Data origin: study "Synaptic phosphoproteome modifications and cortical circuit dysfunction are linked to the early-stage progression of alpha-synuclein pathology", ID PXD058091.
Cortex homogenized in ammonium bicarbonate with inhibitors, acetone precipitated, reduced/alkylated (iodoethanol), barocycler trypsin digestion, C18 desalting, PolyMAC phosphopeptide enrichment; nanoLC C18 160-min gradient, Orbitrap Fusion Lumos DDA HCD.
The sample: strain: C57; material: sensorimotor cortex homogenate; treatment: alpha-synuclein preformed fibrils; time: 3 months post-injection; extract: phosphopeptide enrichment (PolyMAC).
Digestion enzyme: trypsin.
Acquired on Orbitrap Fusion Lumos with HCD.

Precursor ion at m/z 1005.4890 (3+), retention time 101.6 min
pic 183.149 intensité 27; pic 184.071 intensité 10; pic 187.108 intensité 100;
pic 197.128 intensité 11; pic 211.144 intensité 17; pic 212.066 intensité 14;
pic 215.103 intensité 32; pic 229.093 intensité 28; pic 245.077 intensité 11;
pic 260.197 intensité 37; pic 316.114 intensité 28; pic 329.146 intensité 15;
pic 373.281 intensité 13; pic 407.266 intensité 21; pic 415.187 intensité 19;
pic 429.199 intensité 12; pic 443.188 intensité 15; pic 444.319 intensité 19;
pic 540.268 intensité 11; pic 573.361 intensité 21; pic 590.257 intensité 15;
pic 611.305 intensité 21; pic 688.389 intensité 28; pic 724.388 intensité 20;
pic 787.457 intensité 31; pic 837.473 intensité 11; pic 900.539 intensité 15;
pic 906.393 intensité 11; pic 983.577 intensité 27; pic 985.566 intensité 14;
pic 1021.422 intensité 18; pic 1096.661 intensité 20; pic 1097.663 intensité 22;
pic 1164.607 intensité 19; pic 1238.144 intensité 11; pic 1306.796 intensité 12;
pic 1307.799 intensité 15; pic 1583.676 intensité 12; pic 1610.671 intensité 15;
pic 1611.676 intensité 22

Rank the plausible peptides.
1. DVNNFDQDFTREEPILT[Phospho]LVDEAIIK | almost certain, 99%

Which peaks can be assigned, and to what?
187.108 a2
260.197 y2
215.103 b2
787.457 y7
688.389 y6
316.114 internal DEA
229.093 internal NN
183.149 internal PI-CO
983.577 y9-H3PO4
1097.663 y10-H3PO4 13C
1611.676 b13 13C
573.361 y5
1096.661 y10-H3PO4
444.319 y4
211.144 internal PI
1307.799 y12-H3PO4 13C
329.146 b3
590.257 b5
900.539 y8
443.188 b4
1610.671 b13
373.281 y3
1306.796 y12-H3PO4
429.199 internal DEAI
245.077 internal DE